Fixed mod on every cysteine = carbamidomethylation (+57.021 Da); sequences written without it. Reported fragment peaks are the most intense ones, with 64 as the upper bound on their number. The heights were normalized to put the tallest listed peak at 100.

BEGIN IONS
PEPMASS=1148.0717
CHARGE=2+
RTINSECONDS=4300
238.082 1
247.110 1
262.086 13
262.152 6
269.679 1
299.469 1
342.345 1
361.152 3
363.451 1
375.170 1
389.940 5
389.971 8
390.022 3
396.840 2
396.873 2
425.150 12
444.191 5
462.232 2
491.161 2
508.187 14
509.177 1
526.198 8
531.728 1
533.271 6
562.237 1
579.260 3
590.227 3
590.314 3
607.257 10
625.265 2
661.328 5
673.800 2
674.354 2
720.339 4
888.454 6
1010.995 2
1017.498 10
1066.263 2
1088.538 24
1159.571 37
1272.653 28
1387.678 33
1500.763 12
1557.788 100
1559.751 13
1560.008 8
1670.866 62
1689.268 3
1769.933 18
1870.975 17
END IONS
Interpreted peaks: 1557.788: y15, 1670.866: y16, 1159.571: y11, 1387.678: y13, 1272.653: y12, 1088.538: y10, 1769.933: y17, 1870.975: y18, 508.187: b4-H2O, 262.086: b2, 425.150: b3, 1500.763: y14, 607.257: b5-H2O, 1017.498: y9, 526.198: b4, 262.152: y2, 888.454: y8, 533.271: y5, 661.328: y6, 720.339: b6-H2O, 361.152: b3-CH4SO, 462.232: y4, 625.265: b5, 674.354: b6-CH4SO, 509.177: b4-NH3
Suggested sequence: M[Oxidation]NYTVIGLDIAAENLQAAESR 99%
Matched intensity: 85%
From protein: Flagellin (flaB, A0A0B7GSK7)
Residues: 224-244
Neutral mass: 2294.129 Da
Order not shown by the fragments: M1-N2, N14-L15, A18-E19, S20-R21

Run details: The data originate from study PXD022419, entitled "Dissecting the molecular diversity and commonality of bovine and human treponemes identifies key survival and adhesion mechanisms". Experimental condition: organism: Treponema phagedenis; material: cell pellet. The proteins had been digested by trypsin. Instrument for these spectra: Q Exactive.